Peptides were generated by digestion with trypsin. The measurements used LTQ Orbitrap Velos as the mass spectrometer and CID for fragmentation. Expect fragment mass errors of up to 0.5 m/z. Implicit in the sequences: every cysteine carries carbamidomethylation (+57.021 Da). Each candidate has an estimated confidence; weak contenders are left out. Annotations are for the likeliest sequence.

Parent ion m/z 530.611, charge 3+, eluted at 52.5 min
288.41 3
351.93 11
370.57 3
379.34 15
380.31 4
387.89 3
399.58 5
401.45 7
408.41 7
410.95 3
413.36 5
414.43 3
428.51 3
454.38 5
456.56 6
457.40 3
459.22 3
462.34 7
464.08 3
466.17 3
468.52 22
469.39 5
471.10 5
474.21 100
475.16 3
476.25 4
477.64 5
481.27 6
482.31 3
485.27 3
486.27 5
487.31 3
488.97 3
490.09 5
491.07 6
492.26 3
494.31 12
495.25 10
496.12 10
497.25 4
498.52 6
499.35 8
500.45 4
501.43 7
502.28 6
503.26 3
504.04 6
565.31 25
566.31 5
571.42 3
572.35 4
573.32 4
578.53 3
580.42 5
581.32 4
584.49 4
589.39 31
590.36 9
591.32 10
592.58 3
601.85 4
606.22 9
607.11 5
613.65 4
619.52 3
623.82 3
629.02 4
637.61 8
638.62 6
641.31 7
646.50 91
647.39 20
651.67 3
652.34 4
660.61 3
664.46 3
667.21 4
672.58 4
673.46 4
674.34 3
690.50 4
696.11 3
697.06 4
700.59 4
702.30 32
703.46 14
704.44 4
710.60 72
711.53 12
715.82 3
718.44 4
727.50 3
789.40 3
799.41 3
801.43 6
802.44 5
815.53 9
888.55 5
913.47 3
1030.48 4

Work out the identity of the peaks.
y6 2+ (351.93), y3 (379.34), y3 M+1 (380.31), b4 (413.36), y12 3+ (474.21), y4 (494.31), y5 (565.31), y5 M+1 (566.31), y10 2+ (589.39), b11 2+ (606.22), y11-H2O 2+ (637.61), y11 2+ (646.50), y6 (702.30), y6 M+1 (703.46), y12 2+ (710.60), b7 (789.40), y7 (801.43), b8 (888.55), y9 (1030.48)

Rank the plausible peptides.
{"AVKNFTQVHADFGR": 0.99}

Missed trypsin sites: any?
Missed after K3; count 1.

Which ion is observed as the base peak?
mz=474.21; ion=y12 3+; description=the last 12 residues (KNFTQVHADFGR), charge 3+

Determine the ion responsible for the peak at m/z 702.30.
Ion y6 is the peak at m/z 702.30: the last 6 residues (HADFGR), charge 1+.